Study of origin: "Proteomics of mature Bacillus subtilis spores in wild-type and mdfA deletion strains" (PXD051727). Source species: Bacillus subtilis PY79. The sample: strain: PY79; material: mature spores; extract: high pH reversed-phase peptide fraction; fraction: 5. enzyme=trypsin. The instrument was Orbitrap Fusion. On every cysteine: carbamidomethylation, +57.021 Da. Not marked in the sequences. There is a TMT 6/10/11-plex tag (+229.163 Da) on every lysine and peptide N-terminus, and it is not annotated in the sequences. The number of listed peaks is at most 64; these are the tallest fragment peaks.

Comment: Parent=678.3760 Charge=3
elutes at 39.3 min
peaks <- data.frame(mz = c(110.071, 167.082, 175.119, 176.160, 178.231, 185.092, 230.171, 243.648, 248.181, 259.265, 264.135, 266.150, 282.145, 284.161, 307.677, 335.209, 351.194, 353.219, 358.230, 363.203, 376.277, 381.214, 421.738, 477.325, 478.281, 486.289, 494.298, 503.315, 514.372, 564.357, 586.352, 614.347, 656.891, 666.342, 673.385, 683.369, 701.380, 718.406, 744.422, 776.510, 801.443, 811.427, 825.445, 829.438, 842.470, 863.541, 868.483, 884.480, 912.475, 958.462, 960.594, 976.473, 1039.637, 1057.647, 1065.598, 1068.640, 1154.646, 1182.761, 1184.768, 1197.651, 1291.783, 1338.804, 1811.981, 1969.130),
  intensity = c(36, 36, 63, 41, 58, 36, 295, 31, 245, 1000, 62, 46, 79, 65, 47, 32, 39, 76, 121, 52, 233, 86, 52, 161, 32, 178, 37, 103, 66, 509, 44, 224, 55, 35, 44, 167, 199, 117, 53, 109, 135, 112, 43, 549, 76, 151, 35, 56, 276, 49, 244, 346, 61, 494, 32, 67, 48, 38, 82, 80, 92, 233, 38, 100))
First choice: QQQSQM[+15.9949]PPSVISTK (confidence 0.99)
PTMs: oxidation on M6
Molecular formula: C81[13C]8H151N21[15N]2O28S
Calculated mass: 2032.1029 Da
Matched intensity: 61%
Bond coverage: 12 of 13
Protein: Uncharacterized protein YuzM (yuzM, C0H3R1)
Residues: 4-17
Organism: Bacillus subtilis
Measured neutral mass: 2032.106 Da
Specificity: one end was not made by the enzyme
Order not shown by the fragments: V10-I11
Fragment assignments:
829.438	b5
564.357	y3
1057.647	y8
976.473	b6
230.171	tag ion
912.475	b6-CH4SO
960.594	y7
376.277	y1
614.347	b3
701.380	b4
486.289	b2
683.369	b4-H2O
477.325	y2
863.541	y6
801.443	a5
358.230	b1
811.427	b5-H2O
776.510	y5
381.214	int PPSV
282.145	int PPS
284.161	int PSV
264.135	int PPS-H2O
1039.637	y8-H2O
958.462	b6-H2O
266.150	int PSV-H2O
586.352	a3
673.385	a4
494.298	int PPSVI
185.092	int PS
167.082	int PS-H2O